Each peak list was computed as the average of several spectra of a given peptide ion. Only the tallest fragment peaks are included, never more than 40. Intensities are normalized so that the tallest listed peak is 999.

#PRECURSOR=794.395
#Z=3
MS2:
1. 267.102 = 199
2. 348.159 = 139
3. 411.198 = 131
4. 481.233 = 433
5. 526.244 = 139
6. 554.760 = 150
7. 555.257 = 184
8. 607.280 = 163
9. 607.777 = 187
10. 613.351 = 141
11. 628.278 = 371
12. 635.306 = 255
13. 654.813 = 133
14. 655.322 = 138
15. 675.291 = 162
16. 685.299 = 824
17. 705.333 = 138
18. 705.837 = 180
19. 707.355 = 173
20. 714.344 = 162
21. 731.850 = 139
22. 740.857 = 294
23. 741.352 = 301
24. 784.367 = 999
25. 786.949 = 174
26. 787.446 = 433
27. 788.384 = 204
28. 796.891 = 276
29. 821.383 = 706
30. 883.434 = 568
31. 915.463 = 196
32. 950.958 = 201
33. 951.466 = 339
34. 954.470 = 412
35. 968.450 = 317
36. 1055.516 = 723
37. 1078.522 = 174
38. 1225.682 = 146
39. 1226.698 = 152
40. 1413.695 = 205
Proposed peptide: HETLPGWFTGSLTAVVGPHSC[Carbamidomethyl]K
Confidence in the match: firm
Calculated mass: 2380.1634 Da
Residues whose order the peaks leave open: H1-E2, T3-L4, P5-G6, T9-S11, P18-K22
Identified fragments: 267.102 b2, 411.198 b7(2+), 481.233 b4, 526.244 b9-H2O(2+), 554.760 b10-H2O(2+), 555.257 b10-H2O(2+) M+1, 607.280 b11(2+), 607.777 b11(2+) M+1, 628.278 y5, 635.306 b6, 654.813 b12-H2O(2+), 655.322 b12-H2O(2+) M+1, 685.299 y6, 705.333 b13-H2O(2+), 705.837 b13-H2O(2+) M+1, 707.355 y14(2+), 714.344 b13(2+), 740.857 b14-H2O(2+), 741.352 b14-H2O(2+) M+1, 784.367 y7, 788.384 p-H2O(3+), 821.383 b7, 883.434 y8, 950.958 y18(2+), 951.466 y18(2+) M+1, 954.470 y9, 968.450 b8, 1055.516 y10, 1413.695 y14

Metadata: Source species: Zea mays. Fragmented by CID.